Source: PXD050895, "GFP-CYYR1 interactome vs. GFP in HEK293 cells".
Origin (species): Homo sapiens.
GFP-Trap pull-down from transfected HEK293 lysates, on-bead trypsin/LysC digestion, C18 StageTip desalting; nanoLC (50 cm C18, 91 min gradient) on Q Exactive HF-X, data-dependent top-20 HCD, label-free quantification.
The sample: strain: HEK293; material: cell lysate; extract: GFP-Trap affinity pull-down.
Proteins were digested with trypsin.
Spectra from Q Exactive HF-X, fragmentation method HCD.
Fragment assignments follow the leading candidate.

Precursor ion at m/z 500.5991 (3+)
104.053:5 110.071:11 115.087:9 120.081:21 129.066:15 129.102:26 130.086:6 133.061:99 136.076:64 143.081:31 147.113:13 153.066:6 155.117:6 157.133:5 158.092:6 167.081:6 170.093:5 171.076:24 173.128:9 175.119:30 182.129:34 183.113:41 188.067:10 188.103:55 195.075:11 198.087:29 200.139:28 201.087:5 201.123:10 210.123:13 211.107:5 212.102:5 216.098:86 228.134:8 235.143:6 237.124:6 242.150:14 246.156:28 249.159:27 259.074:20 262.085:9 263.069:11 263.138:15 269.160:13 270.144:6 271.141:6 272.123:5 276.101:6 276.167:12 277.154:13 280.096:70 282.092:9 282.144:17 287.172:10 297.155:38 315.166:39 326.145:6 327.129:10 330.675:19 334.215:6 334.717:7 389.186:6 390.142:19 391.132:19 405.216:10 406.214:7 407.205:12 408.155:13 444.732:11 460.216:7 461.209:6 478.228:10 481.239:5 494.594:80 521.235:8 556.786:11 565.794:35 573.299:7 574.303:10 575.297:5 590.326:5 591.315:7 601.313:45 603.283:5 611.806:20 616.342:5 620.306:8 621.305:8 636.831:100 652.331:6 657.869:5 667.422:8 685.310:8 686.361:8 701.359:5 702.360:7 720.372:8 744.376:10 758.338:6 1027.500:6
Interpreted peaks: 636.83 -> y11++, 494.59 -> p-H2O+++, 188.10 -> y3++, 601.31 -> y10++, 565.79 -> y9++, 175.12 -> y1, 200.14 -> a2, 246.16 -> y2, 330.68 -> y5++, 282.14 -> b3-NH3, 242.15 -> internal VAA, 210.12 -> b2-H2O, 444.73 -> y7++, 556.79 -> y9-H2O++, 686.36 -> y12++, 228.13 -> b2, 758.34 -> y6-NH3, 158.09 -> y1-NH3, 272.12 -> internal AAE, 211.11 -> b2-NH3, 481.24 -> b5-H2O
First choice: QVAAELLDREEAR
Probability correct: 99%
Runners-up: nothing close
Precursor error: +1.0 ppm
Bonds covered: 9 of 12
Protein's organism: Homo sapiens
Precursor neutral mass: 1498.775 Da
Order not shown by the fragments: E5-L6, L7-D8, R9-E10